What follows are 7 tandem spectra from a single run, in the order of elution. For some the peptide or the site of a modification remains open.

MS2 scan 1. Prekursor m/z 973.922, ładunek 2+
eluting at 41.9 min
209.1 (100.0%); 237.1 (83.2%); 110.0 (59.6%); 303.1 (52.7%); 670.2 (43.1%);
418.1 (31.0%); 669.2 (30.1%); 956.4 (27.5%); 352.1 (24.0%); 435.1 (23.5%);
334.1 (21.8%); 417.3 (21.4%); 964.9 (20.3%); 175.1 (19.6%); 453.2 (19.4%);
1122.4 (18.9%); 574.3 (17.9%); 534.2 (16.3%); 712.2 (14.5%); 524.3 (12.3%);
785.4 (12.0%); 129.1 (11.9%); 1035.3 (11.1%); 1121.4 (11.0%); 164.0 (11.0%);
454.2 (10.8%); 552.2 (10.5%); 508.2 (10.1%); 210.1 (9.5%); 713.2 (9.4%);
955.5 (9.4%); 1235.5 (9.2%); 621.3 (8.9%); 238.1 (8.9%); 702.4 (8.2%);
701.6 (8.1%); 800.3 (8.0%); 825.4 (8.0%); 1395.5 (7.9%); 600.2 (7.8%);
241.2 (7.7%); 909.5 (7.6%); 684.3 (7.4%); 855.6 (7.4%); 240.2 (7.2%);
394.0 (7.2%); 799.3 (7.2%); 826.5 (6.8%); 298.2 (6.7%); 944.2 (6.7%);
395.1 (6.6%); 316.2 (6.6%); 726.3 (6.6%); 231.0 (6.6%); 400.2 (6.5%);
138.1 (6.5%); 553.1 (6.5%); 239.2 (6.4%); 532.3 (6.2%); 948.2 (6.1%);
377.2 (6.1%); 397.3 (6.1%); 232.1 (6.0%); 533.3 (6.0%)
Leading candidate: HVDTVC[Carbamidomethyl]ISSYDHDN[Deamidated]QR, 0.90; or HVDTVC[Carbamidomethyl]ISSYDHDNQ[Deamidated]R, 0.05
The fragments leave the site open.
Peak labels for the leading candidate: 175.1 y1, 209.1 a2, 237.1 b2, 303.1 y2, 334.1 b3-H2O, 352.1 b3, 400.2 y3-H2O, 418.1 y3, 435.1 b4-H2O, 453.2 b4, 524.3 a5, 534.2 b5-H2O, 552.2 b5, 670.2 y5, 684.3 a6, 712.2 b6, 785.4 y6, 825.4 b7, 948.2 y7, 964.9 precursor-H2O²⁺, 1035.3 y8, 1122.4 y9, 1235.5 y10, 1395.5 y11

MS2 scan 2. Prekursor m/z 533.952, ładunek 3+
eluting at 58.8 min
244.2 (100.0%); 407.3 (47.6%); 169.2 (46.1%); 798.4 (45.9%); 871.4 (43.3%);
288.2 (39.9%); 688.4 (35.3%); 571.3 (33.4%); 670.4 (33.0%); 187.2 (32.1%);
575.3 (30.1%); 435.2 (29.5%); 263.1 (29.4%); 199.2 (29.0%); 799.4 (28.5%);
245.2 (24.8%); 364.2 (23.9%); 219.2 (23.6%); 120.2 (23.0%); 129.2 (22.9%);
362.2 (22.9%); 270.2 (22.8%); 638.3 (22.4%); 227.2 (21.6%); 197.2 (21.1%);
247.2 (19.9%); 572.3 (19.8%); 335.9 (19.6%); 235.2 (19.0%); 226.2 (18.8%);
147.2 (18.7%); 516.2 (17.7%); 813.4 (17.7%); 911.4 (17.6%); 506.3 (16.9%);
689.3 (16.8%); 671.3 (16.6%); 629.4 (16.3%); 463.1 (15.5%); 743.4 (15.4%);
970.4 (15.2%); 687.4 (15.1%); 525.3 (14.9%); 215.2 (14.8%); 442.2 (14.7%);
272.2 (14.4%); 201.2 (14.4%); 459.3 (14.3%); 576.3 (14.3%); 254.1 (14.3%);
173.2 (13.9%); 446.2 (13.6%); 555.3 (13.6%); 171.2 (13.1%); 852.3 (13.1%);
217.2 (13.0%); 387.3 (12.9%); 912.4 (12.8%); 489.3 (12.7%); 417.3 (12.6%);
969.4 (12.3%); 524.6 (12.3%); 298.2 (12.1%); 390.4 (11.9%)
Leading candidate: LRGDLDQLIESDPK as its M+1 isotope, 0.99
Peak labels: 147.2 y1, 226.2 y2-H2O, 244.2 y2, 270.2 b2, 288.2 y5²⁺, 442.2 b4, 446.2 y4, 555.3 b5, 575.3 y5, 576.3 y5 iso1, 670.4 b6, 688.4 y6, 689.3 y6 iso1, 743.4 y13²⁺, 798.4 b7, 799.4 b7 iso1, 911.4 b8, 912.4 b8 iso1

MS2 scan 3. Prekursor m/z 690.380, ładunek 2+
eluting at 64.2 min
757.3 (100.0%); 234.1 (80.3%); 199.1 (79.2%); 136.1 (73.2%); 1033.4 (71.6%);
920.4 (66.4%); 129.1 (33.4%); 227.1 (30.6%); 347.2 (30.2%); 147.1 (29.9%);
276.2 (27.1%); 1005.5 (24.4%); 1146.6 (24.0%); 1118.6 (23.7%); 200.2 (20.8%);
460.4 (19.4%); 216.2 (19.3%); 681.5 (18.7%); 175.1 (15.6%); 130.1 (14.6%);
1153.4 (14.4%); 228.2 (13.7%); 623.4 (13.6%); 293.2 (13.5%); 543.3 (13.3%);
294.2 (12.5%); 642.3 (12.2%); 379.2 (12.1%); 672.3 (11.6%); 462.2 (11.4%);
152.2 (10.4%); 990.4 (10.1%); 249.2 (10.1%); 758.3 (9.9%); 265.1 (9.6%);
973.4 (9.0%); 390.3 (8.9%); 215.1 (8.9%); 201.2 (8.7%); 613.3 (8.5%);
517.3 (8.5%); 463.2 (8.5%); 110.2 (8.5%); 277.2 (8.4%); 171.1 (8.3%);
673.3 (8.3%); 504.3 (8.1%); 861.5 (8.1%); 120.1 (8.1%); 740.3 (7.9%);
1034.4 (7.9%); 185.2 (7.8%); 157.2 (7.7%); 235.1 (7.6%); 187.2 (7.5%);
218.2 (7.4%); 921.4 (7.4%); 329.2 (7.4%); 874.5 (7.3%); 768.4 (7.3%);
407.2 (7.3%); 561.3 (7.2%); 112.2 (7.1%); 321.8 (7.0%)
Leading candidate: RAQ[Deamidated]SVVDYLISK, 0.95
Peak labels: 129.1 a1, 136.1 imm(Y), 147.1 y1, 216.2 y2-H2O, 228.2 b2, 234.1 y2, 321.8 b6²⁺, 347.2 y3, 379.2 b7²⁺, 460.4 y4, 517.3 b9²⁺, 543.3 b5, 623.4 y5, 642.3 b6, 681.5 precursor-H2O²⁺, 740.3 b7-NH3, 757.3 b7, 758.3 b7 iso1, 920.4 b8, 921.4 b8 iso1, 1033.4 b9, 1034.4 b9 iso1, 1146.6 b10

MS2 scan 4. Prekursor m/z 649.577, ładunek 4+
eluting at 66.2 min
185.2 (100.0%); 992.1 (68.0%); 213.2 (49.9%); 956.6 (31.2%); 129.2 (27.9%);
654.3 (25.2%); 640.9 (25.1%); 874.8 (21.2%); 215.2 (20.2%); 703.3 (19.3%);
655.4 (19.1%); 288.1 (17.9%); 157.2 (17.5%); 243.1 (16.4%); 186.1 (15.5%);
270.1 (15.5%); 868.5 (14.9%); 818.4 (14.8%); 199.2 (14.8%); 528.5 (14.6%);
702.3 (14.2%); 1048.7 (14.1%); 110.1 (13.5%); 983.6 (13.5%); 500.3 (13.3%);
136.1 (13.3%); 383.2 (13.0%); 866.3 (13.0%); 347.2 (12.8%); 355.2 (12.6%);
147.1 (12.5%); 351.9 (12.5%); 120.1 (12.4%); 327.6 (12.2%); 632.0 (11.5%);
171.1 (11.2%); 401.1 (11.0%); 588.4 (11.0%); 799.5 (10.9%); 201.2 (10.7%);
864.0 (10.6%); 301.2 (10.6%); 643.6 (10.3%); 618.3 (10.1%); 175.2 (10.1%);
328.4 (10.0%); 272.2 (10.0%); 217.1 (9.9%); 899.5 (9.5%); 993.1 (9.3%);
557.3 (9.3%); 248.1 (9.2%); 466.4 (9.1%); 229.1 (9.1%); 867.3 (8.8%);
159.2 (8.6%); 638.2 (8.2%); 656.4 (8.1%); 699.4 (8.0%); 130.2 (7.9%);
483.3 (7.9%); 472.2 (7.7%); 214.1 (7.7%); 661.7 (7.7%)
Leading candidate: VLESAIANAEH[Carbamidomethyl]NDGADIDDLKVTK, 0.70; or none of these, 0.30
Peak labels: 147.1 y1, 185.2 a2, 213.2 b2, 248.1 y2, 347.2 y3, 466.4 y8²⁺, 472.2 a5, 483.3 b5-NH3, 500.3 b5, 588.4 y5, 638.2 y17³⁺, 654.3 b12²⁺, 661.7 y18³⁺, 699.4 y19³⁺, 702.3 y13²⁺ or b13-H2O²⁺, 703.3 y6, 799.5 y14²⁺, 818.4 y7, 864.0 y15²⁺, 899.5 y16²⁺, 956.6 y17²⁺, 992.1 y18²⁺, 1048.7 y19²⁺

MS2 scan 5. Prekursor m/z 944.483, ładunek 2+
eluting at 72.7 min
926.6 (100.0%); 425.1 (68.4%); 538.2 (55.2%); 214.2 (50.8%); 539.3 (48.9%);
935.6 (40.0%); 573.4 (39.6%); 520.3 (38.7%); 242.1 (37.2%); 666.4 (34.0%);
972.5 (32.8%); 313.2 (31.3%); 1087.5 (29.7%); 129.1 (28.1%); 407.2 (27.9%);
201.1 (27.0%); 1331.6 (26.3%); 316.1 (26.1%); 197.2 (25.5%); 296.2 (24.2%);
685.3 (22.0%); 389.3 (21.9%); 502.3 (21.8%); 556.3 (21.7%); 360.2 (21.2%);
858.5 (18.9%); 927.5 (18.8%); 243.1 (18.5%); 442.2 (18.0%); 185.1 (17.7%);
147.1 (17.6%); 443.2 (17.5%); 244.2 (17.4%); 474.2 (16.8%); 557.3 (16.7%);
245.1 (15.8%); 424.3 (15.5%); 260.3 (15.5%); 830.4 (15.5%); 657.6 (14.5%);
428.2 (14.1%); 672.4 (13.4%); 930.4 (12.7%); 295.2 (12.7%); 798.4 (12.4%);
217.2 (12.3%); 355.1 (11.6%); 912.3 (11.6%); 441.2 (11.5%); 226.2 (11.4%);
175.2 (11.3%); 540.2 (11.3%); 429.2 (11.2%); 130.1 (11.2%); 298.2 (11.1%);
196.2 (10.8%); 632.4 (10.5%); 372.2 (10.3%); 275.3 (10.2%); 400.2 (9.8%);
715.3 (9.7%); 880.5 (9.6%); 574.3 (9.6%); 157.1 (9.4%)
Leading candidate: QLAEDPFN[Deamidated]NWVALNKK, 0.90; or QLAEDPFNN[Deamidated]WVALNKK, 0.10
The fragments leave the site open.
Peak labels for the leading candidate: 147.1 y1, 214.2 a2, 242.1 b2, 275.3 y2, 295.2 b3-H2O, 296.2 b3-NH3, 313.2 b3, 372.2 y3-NH3, 389.3 y3, 424.3 b4-H2O, 425.1 b4-NH3, 442.2 b4, 502.3 y4, 557.3 b5, 573.4 y5, 574.3 y5 iso1, 666.4 y11²⁺, 672.4 y6, 858.5 y7, 880.5 y15²⁺, 935.6 precursor-H2O²⁺, 972.5 y8, 1087.5 y9, 1331.6 y11

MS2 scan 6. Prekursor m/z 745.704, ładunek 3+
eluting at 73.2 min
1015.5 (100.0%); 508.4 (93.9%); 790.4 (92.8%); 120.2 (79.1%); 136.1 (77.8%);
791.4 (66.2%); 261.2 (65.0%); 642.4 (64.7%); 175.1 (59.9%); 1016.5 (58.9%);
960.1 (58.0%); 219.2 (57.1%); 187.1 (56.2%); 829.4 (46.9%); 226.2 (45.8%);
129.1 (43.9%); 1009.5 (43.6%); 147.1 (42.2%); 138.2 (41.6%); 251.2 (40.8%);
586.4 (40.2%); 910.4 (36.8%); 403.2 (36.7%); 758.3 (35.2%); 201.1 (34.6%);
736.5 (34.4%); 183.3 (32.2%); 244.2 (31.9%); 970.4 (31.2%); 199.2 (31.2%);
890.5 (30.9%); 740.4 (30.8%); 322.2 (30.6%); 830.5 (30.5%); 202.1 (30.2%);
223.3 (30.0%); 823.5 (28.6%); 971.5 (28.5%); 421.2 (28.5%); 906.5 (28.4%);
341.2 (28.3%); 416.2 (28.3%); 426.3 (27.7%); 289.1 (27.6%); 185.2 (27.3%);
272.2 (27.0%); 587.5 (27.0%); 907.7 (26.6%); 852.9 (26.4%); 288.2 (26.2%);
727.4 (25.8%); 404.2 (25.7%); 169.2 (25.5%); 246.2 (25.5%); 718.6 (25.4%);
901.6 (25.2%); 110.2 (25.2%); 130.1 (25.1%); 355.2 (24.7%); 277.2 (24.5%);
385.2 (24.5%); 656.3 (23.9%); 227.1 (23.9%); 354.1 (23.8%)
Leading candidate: HLAVSSYAM[Oxidation]ENPQGFGLLQR as its M+1 isotope, 0.85; or HLAVSSYAM[Oxidation]EN[Deamidated]PQGFGLLQR, 0.10
The extra dalton could be deamidation or an isotope peak.
Peak labels for the leading candidate: 110.2 imm(H), 120.2 imm(F), 136.1 imm(Y), 175.1 y1, 223.3 a2, 251.2 b2, 322.2 b3, 403.2 b4-H2O, 416.2 y3, 421.2 b4, 508.4 y9²⁺ or b5, 586.4 y5, 740.4 b7-H2O, 758.3 b7, 790.4 y7, 829.4 b8, 830.5 b8 iso1, 910.4 b17²⁺, 1015.5 y9, 1016.5 y9 iso1

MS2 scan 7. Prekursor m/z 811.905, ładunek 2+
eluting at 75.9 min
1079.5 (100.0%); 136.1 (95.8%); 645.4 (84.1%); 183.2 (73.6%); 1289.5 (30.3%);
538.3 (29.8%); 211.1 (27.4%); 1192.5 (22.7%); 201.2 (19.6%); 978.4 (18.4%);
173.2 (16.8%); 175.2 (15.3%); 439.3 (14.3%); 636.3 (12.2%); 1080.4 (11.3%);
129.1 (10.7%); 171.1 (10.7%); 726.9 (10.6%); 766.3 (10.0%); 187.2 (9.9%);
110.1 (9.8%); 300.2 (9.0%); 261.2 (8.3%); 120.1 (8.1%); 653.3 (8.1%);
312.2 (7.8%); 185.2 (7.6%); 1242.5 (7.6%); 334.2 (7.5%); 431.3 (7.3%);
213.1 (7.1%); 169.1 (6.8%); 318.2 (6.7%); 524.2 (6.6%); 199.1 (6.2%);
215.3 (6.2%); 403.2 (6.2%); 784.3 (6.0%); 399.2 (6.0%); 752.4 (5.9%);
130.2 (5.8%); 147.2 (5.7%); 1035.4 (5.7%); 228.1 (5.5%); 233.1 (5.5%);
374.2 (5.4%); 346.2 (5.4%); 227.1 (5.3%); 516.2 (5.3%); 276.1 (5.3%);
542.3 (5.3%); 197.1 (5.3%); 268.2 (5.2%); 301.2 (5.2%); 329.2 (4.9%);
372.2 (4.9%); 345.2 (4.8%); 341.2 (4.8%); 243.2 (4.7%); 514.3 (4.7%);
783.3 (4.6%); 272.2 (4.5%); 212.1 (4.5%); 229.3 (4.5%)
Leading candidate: LGYPIT[Dehydrated]DDLDVYTR, 0.35; or LGYPITD[Dehydrated]DLDVYTR, 0.25; or LGYPITDD[Dehydrated]LDVYTR, 0.25
The fragments leave the site open.
Peak labels for the leading candidate: 136.1 imm(Y), 171.1 b2, 175.2 y1, 276.1 y2, 334.2 b3, 403.2 a4, 431.3 b4, 439.3 y3, 516.2 a5, 538.3 y4, 636.3 y5-NH3 or y11-H2O²⁺, 645.4 y11²⁺, 653.3 y5, 726.9 y12²⁺, 766.3 y6, 978.4 y8-H2O, 1079.5 y9, 1080.4 y9 iso1, 1192.5 y10, 1289.5 y11

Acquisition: Species of origin: Salmonella phage SPN3US. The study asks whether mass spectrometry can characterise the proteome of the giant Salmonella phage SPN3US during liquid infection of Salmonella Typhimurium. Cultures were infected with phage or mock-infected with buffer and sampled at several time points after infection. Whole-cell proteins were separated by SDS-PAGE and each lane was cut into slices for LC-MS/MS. Sample details: material: cells; medium: M9CA medium with glucose. The digesting enzyme was trypsin. Instrument: Orbitrap Fusion Lumos. Fragments were measured at unit resolution, so match them within 0.5 m/z.